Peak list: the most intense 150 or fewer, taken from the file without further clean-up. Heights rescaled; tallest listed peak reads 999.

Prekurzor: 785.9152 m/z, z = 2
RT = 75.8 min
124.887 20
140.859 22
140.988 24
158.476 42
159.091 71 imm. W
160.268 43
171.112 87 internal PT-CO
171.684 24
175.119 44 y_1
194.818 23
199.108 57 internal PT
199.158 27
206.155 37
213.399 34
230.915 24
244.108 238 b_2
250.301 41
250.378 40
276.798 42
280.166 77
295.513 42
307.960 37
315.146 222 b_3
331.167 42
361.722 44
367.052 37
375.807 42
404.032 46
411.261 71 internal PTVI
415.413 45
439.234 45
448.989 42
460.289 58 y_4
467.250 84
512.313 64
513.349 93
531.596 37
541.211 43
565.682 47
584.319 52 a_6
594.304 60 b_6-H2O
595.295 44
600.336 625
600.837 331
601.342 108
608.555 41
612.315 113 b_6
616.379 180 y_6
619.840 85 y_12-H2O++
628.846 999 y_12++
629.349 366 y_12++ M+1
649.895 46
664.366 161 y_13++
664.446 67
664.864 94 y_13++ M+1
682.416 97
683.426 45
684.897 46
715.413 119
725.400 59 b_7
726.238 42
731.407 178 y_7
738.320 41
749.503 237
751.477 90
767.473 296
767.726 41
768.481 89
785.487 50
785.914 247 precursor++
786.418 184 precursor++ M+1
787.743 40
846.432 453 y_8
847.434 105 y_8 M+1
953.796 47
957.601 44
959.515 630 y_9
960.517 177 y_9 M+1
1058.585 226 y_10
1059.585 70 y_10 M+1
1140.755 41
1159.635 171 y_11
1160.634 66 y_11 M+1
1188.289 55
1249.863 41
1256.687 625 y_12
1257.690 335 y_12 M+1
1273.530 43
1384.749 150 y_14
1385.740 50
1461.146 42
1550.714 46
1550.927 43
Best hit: WGAPTVIDDGVTIAR (prob. 99%)
Mods: none; Precursor mass error: +0.5 ppm; Intensity explained: 61%; Backbone bonds with an ion: 11 of 14; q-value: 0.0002; Protein's organism: Dehalococcoides mccartyi; Observed mass: 1569.816 Da; Stretches of unproven order: G10-V11, T12-A14

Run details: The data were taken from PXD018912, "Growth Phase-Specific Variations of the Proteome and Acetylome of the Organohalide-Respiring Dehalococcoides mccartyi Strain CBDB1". Taxonomy: Dehalococcoides mccartyi CBDB1. Urea lysis with freeze/thaw and sonication, DTT/IAA, trypsin digestion, C18 desalting; acetyl-lysine peptides enriched with PTMScan antibody beads; nanoLC C18 100 min gradient, Orbitrap Fusion or Q Exactive HF, HCD data-dependent acquisition. Experimental condition: strain: CBDB1; material: cells; medium: carbonate-buffered synthetic medium with acetate, hydrogen and 1,2,3-trichlorobenzene. Protease for the digest: trypsin.